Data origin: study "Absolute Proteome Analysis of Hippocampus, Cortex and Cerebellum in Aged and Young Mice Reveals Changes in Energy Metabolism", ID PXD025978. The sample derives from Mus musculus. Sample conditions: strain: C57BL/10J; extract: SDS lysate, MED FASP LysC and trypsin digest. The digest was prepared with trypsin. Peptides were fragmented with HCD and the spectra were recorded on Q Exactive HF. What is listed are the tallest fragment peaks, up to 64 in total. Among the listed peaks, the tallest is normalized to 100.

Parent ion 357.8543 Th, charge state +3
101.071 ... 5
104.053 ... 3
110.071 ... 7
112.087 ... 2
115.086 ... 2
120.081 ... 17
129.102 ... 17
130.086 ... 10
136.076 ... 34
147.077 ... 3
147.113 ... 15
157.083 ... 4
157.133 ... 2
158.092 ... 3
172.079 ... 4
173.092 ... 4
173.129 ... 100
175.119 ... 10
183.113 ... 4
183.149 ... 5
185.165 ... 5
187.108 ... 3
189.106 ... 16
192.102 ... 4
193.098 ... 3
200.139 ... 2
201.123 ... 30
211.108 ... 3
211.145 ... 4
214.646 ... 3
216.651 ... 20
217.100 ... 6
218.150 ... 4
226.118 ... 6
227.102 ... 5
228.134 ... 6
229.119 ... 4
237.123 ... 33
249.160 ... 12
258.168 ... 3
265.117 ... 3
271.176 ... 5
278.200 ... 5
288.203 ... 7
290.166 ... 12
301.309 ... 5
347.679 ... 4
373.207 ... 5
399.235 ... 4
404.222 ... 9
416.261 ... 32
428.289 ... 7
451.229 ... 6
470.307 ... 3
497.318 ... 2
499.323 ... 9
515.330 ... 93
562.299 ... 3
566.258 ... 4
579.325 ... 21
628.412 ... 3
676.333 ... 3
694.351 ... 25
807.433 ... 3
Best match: TYLDFREK (0.99)
Modified residues: none
Chemical formula: C49H74N12O15
Bond coverage: 4 of 7
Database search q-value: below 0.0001
Organism: Mus musculus
Order taken from the database: T1-Y2, F5-E7
Assignments: 112.087 (immonium R-17), 120.081 (immonium F), 129.102 (y1-18), 130.086 (y1-17), 136.076 (immonium Y), 147.113 (y1), 237.123 (a2), 265.117 (b2), 290.166 (y4^2), 347.679 (y5^2), 404.222 (y6^2), 562.299 (y4-17), 579.325 (y4), 694.351 (y5), 807.433 (y6)